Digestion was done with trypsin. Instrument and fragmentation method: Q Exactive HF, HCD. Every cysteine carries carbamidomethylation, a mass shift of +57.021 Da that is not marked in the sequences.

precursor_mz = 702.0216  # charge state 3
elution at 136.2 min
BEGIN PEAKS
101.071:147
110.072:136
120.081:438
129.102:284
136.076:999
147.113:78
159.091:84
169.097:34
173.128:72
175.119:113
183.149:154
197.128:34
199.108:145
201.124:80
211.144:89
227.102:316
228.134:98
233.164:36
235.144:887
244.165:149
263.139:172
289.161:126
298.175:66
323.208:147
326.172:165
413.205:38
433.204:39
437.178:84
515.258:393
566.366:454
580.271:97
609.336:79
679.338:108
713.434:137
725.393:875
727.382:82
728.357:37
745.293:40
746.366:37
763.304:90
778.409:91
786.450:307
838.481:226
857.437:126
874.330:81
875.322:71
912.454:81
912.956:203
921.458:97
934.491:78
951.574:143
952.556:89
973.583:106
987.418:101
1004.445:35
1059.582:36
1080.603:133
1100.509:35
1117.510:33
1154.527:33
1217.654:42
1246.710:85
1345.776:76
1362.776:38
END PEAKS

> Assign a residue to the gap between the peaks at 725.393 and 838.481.
It works out to 113.088, which fits leucine or isoleucine (L/I) (residue mass 113.084).

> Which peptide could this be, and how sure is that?
YVQFDSFHEILPLPENR - firm, 99%

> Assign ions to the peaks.
175.119 (y1) | 289.161 (y2) | 515.258 (y4) | 725.393 (y6) | 838.481 (y7) | 1080.603 (y9) | 1217.654 (y10) | 609.336 (y10^2) | 857.437 (y14^2) | 921.458 (y15^2) | 263.139 (b2) | 912.454 (y15-H2O^2) | 912.956 (y15-NH3^2) | 235.144 (a2) | 183.149 (internal LP-CO) | 199.108 (internal PE-CO) | 211.144 (internal LP) | 227.102 (internal PE) | 228.134 (internal VQ) | 101.071 (Q immonium) | 110.072 (H immonium) | 120.081 (F immonium) | 136.076 (Y immonium)

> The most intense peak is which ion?
Ion Y immonium is the peak at m/z 136.076: the immonium ion of tyrosine.

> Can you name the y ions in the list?
y1, y2, y4, y6, y7, y9, y10, y14 and y15.